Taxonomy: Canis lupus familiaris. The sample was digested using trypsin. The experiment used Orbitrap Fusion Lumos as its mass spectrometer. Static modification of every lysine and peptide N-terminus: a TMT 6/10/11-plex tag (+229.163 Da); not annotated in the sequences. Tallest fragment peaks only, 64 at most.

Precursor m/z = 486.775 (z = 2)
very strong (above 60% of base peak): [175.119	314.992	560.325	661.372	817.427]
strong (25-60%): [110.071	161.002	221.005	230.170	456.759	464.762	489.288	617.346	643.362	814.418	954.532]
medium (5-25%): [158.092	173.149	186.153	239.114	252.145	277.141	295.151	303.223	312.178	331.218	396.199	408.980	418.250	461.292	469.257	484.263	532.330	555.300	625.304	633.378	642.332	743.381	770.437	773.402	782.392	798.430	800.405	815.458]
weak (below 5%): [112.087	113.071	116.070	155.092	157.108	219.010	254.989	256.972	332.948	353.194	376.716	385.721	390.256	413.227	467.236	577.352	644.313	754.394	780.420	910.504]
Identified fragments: 110.071 (immonium H), 112.087 (immonium R-NH3), 157.108 (y1-H2O), 158.092 (y1-NH3), 175.119 (y1), 230.170 (intact tag), 239.114 (TH internal), 295.151 (y2-NH3), 303.223 (a1), 312.178 (y2), 331.218 (b1), 390.256 (a2), 396.199 (y3-NH3), 413.227 (y3), 418.250 (b2), 461.292 (a3), 467.236 (y4-NH3), 484.263 (y4), 489.288 (b3), 532.330 (a4), 555.300 (y5), 560.325 (b4), 625.304 (y6-NH3), 633.378 (a5), 642.332 (y6), 643.362 (b5-H2O), 661.372 (b5), 770.437 (a6), 780.420 (b6-H2O), 798.430 (b6)
Best candidate: TSAATHR
Confidence in the match: 0.99
Also possible: none in contention
Calculated mass: 971.5351 Da
Explained intensity: 55%
Bond coverage: 6 of 6
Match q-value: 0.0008
Protein match: Keratin, type II cytoskeletal 7 (KRT86, A0A8C0Z0X3)
Position in protein: 455-461
Neutral mass: 971.535 Da
Residues the ladder does not order: none